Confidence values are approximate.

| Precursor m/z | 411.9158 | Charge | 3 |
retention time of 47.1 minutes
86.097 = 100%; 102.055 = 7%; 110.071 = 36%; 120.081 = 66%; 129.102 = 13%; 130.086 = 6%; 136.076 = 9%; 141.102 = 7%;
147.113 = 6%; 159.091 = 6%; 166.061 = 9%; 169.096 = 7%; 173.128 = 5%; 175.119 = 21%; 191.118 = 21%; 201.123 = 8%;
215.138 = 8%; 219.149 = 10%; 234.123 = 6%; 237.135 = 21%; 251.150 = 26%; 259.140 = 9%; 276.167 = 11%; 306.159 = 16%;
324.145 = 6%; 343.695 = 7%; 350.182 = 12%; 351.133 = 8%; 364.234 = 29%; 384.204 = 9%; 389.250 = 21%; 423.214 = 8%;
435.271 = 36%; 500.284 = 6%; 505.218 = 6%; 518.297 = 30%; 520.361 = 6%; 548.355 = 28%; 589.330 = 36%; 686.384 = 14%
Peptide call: LHLAIPAEITR, 0.99
Modified residues: none; Elemental formula: C56H96N16O15; Monoisotopic mass: 1232.7241 Da; Precursor mass error: +1.2 ppm; Intensity explained: 64%; Backbone bonds with an ion: 9 of 10; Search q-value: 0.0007; Neutral mass: 1232.726 Da; Peptide ends: one end was not made by the enzyme
Interpreted peaks: 175.12 y1, 276.17 y2, 389.25 y3, 518.30 y4, 589.33 y5, 686.38 y6, 343.70 y6++, 251.15 b2, 364.23 b3, 435.27 b4, 548.36 b5, 259.14 y2-NH3, 500.28 y4-H2O, 520.36 a5, 141.10 internal-PA-CO, 169.10 internal-PA, 215.14 internal-IT, 86.10 imm(L/I), 102.06 imm(E), 110.07 imm(H)

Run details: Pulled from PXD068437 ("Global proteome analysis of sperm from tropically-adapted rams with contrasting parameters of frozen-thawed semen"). Sampled organism(s): Ovis aries. Experimental condition: strain: hair sheep. The digest was prepared with trypsin. The instrument was Q Exactive Plus.